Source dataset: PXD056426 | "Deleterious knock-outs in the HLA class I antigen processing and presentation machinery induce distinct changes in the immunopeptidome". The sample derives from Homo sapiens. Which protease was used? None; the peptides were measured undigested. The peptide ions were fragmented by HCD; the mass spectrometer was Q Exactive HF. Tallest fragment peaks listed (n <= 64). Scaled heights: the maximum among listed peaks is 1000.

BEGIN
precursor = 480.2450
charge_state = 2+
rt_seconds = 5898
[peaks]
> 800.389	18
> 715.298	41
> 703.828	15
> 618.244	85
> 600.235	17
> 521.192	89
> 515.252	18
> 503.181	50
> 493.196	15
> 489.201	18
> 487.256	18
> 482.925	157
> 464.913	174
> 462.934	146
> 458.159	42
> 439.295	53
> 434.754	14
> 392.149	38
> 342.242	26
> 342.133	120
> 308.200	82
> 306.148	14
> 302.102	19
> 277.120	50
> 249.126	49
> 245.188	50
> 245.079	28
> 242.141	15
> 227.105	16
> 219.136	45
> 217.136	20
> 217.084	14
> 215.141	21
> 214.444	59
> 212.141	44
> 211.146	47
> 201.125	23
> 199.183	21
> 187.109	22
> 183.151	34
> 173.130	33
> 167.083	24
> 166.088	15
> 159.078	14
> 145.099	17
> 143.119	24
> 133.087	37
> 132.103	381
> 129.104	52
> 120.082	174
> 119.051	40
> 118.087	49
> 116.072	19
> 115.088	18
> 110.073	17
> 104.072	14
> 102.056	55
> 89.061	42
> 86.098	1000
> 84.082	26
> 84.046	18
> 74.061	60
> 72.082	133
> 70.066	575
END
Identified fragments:
  132.103 y1 +L
  245.188 y2 +L
  342.242 y3 +P
  439.295 y4 +P
  277.120 b2 +FE
  392.149 b3 +D
  521.192 b4 +E
  618.244 b5 +P
  715.298 b6 +P
  503.181 b4-H2O
  600.235 b5-H2O
  249.126 a2
  493.196 a4
  183.151 int PL-CO
  211.146 int PL
  217.084 int ED-CO
  227.105 int EP
  245.079 int ED
  308.200 int PPL
  342.133 int DEP
  70.066 imm(P)
  84.046 imm(E-H2O)
  86.098 imm(L/I)
  102.056 imm(E)
  120.082 imm(F)
First choice: FEDEPPLL
Probability correct: 95%
Alternative assignments: none in contention
Modified residues: none; Chemical formula: C45H66N8O15; Mass error: +11.1 ppm; Cleavages seen: 6 of 7; Stretches of unproven order: F1-E2